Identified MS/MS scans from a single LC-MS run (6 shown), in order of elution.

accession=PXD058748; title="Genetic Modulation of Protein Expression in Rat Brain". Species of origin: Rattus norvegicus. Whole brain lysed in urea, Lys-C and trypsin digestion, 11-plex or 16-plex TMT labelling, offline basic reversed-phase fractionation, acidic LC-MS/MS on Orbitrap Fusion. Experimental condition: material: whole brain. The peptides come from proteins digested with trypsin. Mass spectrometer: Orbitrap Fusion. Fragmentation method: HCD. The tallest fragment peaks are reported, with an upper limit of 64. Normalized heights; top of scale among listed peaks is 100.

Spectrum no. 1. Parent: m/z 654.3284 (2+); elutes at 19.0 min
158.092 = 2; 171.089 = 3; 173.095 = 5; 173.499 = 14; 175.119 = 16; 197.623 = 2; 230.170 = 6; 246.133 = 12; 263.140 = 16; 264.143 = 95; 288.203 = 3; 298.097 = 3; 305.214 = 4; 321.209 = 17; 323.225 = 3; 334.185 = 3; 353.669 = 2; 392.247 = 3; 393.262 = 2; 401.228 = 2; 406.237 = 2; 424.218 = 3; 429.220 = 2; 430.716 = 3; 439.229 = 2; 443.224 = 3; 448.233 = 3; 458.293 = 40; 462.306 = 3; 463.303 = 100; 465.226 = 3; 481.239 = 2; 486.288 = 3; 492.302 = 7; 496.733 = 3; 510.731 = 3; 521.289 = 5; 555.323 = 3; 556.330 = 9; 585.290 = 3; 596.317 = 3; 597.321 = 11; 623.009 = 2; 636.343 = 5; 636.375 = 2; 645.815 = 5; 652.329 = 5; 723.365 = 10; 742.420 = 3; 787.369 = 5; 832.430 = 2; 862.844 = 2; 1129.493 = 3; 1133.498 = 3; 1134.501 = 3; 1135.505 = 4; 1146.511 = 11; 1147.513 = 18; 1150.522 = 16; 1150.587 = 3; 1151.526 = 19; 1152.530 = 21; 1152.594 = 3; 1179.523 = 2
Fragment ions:
158.092 → y1-NH3
175.119 → y1
288.203 → y2
305.214 → intact tag
392.247 → b1
430.716 → b5^2
448.233 → y3
510.731 → b6^2
521.289 → b2
585.290 → y4
645.815 → parent-NH3^2
652.329 → b3
723.365 → b4
787.369 → y6
Best match: [TMTpro]-SEMAHC[Carbamidomethyl]LR
ID confidence: highly likely, 90%

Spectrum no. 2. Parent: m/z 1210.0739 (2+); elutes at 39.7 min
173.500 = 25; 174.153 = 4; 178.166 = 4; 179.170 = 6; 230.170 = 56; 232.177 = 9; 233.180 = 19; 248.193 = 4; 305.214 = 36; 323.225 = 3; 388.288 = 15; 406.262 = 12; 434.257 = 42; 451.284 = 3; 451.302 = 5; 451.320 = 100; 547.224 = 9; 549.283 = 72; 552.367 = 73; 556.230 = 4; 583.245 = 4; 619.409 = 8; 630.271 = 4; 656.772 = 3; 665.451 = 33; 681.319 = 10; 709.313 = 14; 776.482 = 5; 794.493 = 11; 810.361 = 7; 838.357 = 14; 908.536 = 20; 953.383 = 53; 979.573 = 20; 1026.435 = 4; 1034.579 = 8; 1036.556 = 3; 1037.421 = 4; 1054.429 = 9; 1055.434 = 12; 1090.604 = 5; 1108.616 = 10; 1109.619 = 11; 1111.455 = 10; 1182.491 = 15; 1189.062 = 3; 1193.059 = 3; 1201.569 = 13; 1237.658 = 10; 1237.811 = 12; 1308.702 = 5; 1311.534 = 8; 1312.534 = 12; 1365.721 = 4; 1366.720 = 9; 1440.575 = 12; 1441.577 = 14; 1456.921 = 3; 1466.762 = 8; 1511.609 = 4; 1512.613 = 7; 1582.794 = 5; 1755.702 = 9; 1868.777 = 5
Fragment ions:
305.214 → intact tag
406.262 → a1
434.257 → b1
451.320 → y1
549.283 → b2
552.367 → y2
665.451 → y3
681.319 → a3
709.313 → b3
776.482 → y4-H2O
794.493 → y4
810.361 → a4
838.357 → b4
908.536 → y5
953.383 → b5
979.573 → y6
1026.435 → a6
1054.429 → b6
1055.434 → b6 isotope
1090.604 → y7-H2O
1108.616 → y7
1109.619 → y7 isotope
1111.455 → b7
1182.491 → b8
1201.569 → parent-NH3^2
1237.658 → y8
1308.702 → y9
1311.534 → b9
1312.534 → b9 isotope
1365.721 → y10
1440.575 → b10
1441.577 → b10 isotope
1466.762 → y11
1511.609 → b11
1512.613 → b11 isotope
Best match: [TMTpro]-EDC[Carbamidomethyl]EDTGAEEANELTK[TMTpro]
ID confidence: almost certain, 99%

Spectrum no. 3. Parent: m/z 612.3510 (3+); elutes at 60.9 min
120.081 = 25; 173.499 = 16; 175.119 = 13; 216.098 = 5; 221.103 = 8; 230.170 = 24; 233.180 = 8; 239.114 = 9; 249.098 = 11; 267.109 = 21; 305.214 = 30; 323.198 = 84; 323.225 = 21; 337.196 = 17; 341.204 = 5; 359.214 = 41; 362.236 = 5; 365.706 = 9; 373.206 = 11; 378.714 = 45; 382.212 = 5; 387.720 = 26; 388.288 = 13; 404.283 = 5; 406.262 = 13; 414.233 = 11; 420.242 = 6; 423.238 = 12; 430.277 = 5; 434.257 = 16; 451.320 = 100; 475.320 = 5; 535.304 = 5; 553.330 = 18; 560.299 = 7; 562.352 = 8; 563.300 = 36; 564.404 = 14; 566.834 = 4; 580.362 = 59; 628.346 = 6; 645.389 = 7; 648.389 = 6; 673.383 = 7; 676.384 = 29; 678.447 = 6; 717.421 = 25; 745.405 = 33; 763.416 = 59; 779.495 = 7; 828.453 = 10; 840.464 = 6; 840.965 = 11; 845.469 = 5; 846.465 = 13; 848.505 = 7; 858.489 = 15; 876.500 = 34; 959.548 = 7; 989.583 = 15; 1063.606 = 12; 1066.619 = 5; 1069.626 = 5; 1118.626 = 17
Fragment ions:
239.114 → int EH-CO
249.098 → int EH-H2O
267.109 → int EH
305.214 → intact tag
359.214 → y3^2
406.262 → a1
434.257 → b1
451.320 → y1
535.304 → a2
562.352 → y2-H2O
563.300 → b2
580.362 → y2
628.346 → b8^2
648.389 → a3
676.384 → b3
717.421 → y3
745.405 → b4-H2O
763.416 → b4
828.453 → y4-H2O
846.465 → y4
848.505 → a5
858.489 → b5-H2O
876.500 → b5
959.548 → y5
989.583 → b6
1118.626 → b7
Best match: [TMTpro]-EEISLLEHEK[TMTpro]
ID confidence: almost certain, 99%

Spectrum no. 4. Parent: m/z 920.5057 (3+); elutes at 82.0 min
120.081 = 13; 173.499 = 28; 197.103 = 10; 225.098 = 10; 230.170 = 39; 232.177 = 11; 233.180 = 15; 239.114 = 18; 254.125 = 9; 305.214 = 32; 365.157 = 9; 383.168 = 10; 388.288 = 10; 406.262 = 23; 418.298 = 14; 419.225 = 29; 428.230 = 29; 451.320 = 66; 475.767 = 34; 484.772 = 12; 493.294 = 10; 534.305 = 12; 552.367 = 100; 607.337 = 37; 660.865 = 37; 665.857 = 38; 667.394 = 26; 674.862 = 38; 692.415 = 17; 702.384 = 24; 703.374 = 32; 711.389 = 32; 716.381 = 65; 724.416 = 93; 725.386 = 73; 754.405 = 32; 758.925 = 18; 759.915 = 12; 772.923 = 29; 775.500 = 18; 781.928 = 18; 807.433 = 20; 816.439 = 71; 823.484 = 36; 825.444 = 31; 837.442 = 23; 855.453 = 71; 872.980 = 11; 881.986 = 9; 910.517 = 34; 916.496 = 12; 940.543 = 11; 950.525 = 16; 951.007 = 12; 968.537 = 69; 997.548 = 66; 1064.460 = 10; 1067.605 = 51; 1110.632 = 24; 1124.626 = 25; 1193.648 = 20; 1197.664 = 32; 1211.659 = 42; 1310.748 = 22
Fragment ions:
120.081 → F immonium
197.103 → int SH-CO
225.098 → int SH
239.114 → int HT
305.214 → intact tag
383.168 → int GSHT
406.262 → b1
451.320 → y1
493.294 → b2
552.367 → y2
607.337 → b3
665.857 → b10-H2O^2
667.394 → y3
674.862 → b10^2
716.381 → b11-H2O^2
724.416 → y4
725.386 → b11^2
754.405 → b4
772.923 → b12-H2O^2
781.928 → b12^2
816.439 → b13-H2O^2
823.484 → y5
825.444 → b13^2
837.442 → b5-H2O
855.453 → b5
872.980 → b14-H2O^2
881.986 → b14^2
910.517 → y6
916.496 → b15-H2O^2
940.543 → a6
950.525 → b6-H2O
968.537 → b6
997.548 → y7
1067.605 → b7
1110.632 → y8
1124.626 → b8
1193.648 → b9-H2O
1197.664 → y9
1211.659 → b9
1310.748 → y10
Best match: [TMTpro]-TSNFTLVGSHTLSLSSVGDTK[TMTpro]
ID confidence: almost certain, 99%

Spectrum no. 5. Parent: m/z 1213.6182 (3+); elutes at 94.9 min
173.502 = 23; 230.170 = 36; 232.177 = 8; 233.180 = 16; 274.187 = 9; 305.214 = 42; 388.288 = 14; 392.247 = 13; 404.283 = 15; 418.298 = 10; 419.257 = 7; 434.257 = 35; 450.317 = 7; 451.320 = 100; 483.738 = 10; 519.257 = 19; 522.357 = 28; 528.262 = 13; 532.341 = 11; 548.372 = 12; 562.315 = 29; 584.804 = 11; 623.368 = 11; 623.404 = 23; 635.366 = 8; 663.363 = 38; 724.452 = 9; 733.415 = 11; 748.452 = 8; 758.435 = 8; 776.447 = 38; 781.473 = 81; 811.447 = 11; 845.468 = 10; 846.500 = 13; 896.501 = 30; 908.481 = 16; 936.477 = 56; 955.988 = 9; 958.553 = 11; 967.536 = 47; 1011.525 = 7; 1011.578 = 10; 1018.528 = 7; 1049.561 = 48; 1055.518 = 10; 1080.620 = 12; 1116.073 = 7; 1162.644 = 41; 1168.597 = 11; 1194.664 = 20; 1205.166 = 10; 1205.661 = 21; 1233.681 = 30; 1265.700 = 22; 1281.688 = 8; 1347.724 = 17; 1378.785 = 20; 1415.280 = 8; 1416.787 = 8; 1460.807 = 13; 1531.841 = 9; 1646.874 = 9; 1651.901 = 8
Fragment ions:
305.214 → intact tag
392.247 → b1
451.320 → y1
623.368 → y3
811.447 → y5
1011.525 → y7
1055.518 → b8
1168.597 → b9
1281.688 → b10
Best match: [TMTpro]-SSSTTDTALLLADGSNAYLLAEEAESTGDK[TMTpro]
ID confidence: highly likely, 90%

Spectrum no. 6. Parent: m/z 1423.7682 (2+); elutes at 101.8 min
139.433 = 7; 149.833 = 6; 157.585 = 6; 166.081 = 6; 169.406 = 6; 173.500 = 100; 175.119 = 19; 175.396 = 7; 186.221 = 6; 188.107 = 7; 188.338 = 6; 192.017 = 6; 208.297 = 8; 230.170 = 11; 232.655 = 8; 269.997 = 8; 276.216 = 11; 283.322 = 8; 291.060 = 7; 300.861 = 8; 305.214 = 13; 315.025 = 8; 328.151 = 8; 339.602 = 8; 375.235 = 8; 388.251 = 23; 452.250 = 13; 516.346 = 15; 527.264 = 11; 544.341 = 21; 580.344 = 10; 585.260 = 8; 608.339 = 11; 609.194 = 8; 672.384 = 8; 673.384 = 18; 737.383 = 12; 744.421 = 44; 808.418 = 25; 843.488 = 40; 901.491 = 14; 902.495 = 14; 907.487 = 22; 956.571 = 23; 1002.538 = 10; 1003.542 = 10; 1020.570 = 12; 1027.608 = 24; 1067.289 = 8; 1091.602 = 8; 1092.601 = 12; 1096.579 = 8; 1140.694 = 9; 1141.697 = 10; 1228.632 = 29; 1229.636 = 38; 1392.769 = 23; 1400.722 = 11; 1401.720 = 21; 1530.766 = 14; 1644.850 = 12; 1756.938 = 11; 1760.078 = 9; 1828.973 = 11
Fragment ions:
175.119 → y1
305.214 → intact tag
328.151 → int TPE
375.235 → y3
452.250 → b1
527.264 → int PAC[Carbamidomethyl]VV
544.341 → b3-CH4SO
580.344 → a3
608.339 → b3
673.384 → b4-CH4SO
737.383 → b4
744.421 → b5-CH4SO
808.418 → b5
843.488 → b6-CH4SO
901.491 → y8
902.495 → y8 isotope
907.487 → b6
956.571 → b7-CH4SO
1002.538 → y9
1003.542 → y9 isotope
1020.570 → b7
1027.608 → b8-CH4SO
1091.602 → b8
1140.694 → b9-CH4SO
1141.697 → b9-CH4SO isotope
1228.632 → y11
1229.636 → y11 isotope
1400.722 → y13
Best match: [TMTpro]-M[Oxidation]GVEAVLALLEATPETPAC[Carbamidomethyl]VVSLR
ID confidence: almost certain, 99%